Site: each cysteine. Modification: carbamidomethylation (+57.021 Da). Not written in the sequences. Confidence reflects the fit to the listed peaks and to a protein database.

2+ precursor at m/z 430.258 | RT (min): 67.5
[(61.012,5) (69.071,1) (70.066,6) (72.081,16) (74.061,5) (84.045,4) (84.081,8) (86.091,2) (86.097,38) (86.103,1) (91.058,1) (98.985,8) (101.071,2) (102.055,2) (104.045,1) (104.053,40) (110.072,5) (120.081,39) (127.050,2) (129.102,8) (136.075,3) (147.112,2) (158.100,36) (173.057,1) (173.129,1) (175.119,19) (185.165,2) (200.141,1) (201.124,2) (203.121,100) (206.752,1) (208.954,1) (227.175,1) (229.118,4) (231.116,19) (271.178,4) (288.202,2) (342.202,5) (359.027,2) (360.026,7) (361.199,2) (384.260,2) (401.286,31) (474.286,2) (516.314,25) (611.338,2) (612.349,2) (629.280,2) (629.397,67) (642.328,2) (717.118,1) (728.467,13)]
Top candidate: MVIDLIR - 99%
Modifications: none; Explained intensity: 69%; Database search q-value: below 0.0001; Source protein: Cytidine deaminase (IGS65_002660, A0AAX1K3L4); Residues: 1-7; Stretches of unproven order: none
What each peak is: {"y1": 175.119, "y2": 288.202, "y3": 401.286, "y4": 516.314, "y5": 629.397, "y6": 728.467, "b2": 231.116, "y2-NH3": 271.178, "y3-NH3": 384.260, "a2": 203.121, "int(ID-CO)": 201.124, "int(LI)": 227.175, "int(ID)": 229.118, "int(IDL)": 342.202, "imm V": 72.081, "imm L/I": 86.097, "imm M": 104.053}

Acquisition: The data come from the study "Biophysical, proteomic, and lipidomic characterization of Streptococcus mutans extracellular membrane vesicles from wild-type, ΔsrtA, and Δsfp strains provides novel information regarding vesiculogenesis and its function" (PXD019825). Sample species: Streptococcus mutans serotype C. Proteins were digested with trypsin. Instrument of acquisition: Q Exactive HF.